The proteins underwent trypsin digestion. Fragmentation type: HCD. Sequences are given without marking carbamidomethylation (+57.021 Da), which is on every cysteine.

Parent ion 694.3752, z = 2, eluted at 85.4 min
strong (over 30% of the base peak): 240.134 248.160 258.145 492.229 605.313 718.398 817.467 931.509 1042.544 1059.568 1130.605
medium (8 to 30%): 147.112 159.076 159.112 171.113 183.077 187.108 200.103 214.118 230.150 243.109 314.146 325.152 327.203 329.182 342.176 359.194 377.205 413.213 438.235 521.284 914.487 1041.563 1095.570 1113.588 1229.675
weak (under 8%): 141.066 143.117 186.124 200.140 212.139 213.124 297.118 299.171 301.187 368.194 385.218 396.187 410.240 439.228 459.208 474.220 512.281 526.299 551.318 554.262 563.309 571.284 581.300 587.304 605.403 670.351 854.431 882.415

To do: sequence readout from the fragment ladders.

The precursor sits at m/z 694.3752 with charge 2+, so the neutral mass is 1386.736 Da.

y series | from C-terminus | start H2O + H+ (19.018):
y1 147.112: +128.094 = K
y2 248.160: +101.048 = T
y3 377.205: +129.045 = E
y4 492.229: +115.024 = perhaps D
y5 605.313: +113.084 = L/I
y6 718.398: +113.085 = L/I
y7 817.467: +99.069 = V
y8 931.509: +114.042 = N
y9 1059.568: +128.059 = Q
y10 1130.605: +71.037 = A
y11 1229.675: +99.070 = V
Remaining mass between the last y ion and MH+: 158.07 = a gap that could be A + S, or G + T

b ions, from the N-terminus, starting at a proton (1.007):
b2 159.076: +158.069 = a gap that could be A + S, or G + T
b3 258.145: +99.069 = V
b4 329.182: +71.037 = A
b6 571.284: +242.102 = a gap that could be N + Q
b7 670.351: +99.067 = V

Combined: [gap 158.069]VAQNVLL[gap 115.024]ETK. These steps give only the mass of each gap. Any L could be I.

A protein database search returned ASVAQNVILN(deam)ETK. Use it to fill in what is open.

AS accounts for the 158.069 gap (calc. 158.069).
N(deam) accounts for the 115.024 gap (calc. 115.027).
The whole peptide comes to 1386.735 Da, against 1386.736 measured.

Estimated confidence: near certain
Ions assigned: y_6 = 718.398; b_3-H2O = 240.134; y_8 = 931.509; y_10 = 1130.605; y_5 = 605.313; y_4 = 492.229; b_3 = 258.145; y_7 = 817.467; y_9-NH3 = 1042.544; y_9 = 1059.568; y_2 = 248.160; b_4 = 329.182; int(AQ) = 200.103; b_2 = 159.076; y_3-H2O = 359.194; int(VAQN) = 413.213; y_3 = 377.205; int(AQN) = 314.146; int(NVI) = 327.203; int(QN) = 243.109; int(SV-CO) = 159.112; y_9-H2O(2+) = 521.284; y_10-NH3 = 1113.588; int(VA) = 171.113; a_3 = 230.150; y_9-H2O = 1041.563; y_8-NH3 = 914.487; y_1 = 147.112; int(NV) = 214.118; int(QNV) = 342.176; y_11 = 1229.675; int(SV) = 187.108; int(NV-CO) = 186.124; b_6-NH3 = 554.262; int(LN(deam)ET) = 459.208; int(VA-CO) = 143.117; y_4-H2O = 474.220; b_5-H2O = 439.228; a_4 = 301.187; y_5-H2O = 587.304; b_7 = 670.351; b_6 = 571.284; int(VAQ) = 299.171; b_2-H2O = 141.066